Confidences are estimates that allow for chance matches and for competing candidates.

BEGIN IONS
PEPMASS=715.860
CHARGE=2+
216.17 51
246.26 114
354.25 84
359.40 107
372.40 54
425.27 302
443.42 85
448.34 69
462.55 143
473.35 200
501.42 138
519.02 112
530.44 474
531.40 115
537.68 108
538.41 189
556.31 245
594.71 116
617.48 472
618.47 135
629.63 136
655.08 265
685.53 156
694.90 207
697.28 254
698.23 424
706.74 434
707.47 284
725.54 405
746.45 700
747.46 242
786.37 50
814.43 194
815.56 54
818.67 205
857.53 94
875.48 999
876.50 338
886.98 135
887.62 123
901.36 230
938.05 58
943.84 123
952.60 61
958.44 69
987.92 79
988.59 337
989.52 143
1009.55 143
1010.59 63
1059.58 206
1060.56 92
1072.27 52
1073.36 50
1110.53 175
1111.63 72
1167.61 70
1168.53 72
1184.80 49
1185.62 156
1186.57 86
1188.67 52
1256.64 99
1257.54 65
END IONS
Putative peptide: ELEALEESGNLAR
Reliability: 99%
Not ruled out: none
Modifications: none
Molecular formula: C59H99N17O24
Intensity explained: 64%
Backbone bonds with an ion: 11 of 12
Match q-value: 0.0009
Protein: Small ribosomal subunit protein uS2 (rpsB, B1XQQ1)
Residues: 116-128
Precursor neutral mass: 1429.705 Da
Annotated peaks:
mz,ion
246.26,y2
359.40,y3
473.35,y4
617.48,y6
746.45,y7
875.48,y8
988.59,y9
1059.58,y10
1188.67,y11
372.40,b3
443.42,b4
556.31,b5
685.53,b6
814.43,b7
901.36,b8
958.44,b9
1185.62,b11
1256.64,b12
857.53,y8-H2O
354.25,b3-H2O
425.27,b4-H2O
538.41,b5-H2O
1167.61,b11-H2O
1168.53,b11-NH3
786.37,a7
530.44,y5 or y10^2
706.74,prec-H2O^2
618.47,y6 13C
747.46,y7 13C
815.56,b7 13C
876.50,y8 13C
989.52,y9 13C
1060.56,y10 13C
1186.57,b11 13C
1257.54,b12 13C

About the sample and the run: The study covers Synechococcus sp. and Picosynechococcus sp. PCC 7002. Experimental condition: strain: PCC 7002; material: cells; medium: A+ medium, 37 °C, continuous light; treatment: biotin-phenol 2.5 mM 30 min then H2O2 10 mM 1 min (APEX2 labelling); extract: streptavidin enrichment of biotinylated proteins, on-bead trypsin digest. Digestion of the proteins employed trypsin. MS instrument: Q Exactive HF-X. Fragment tolerance: 0.5 m/z.